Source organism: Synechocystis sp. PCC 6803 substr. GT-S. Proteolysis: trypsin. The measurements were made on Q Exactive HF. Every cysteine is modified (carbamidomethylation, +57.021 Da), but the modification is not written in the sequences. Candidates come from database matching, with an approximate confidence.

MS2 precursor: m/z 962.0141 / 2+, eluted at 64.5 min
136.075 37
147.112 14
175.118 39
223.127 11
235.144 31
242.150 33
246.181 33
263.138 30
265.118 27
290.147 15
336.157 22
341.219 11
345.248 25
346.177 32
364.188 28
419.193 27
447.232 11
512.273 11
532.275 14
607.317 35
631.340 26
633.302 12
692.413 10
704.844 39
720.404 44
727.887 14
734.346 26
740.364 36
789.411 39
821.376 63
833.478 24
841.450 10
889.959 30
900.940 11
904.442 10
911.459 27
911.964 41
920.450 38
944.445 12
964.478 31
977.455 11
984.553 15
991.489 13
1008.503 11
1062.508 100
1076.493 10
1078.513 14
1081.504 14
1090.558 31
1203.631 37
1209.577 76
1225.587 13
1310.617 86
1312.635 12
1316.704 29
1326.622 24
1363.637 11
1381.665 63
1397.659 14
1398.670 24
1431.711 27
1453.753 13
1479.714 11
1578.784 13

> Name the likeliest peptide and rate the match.
LQVEHLIEMEDAAVVVK (prob. 0.99)

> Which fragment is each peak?
mz,ion
147.112,y1
242.150,b2
246.181,y2
341.219,b3
345.248,y3
607.317,b5
692.413,a6
704.844,b12^2+
720.404,b6
740.364,b13^2+
833.478,b7
841.450,y15^2+
1090.558,y10
1203.631,y11
1316.704,y12
1453.753,y13
1479.714,b13
1578.784,b14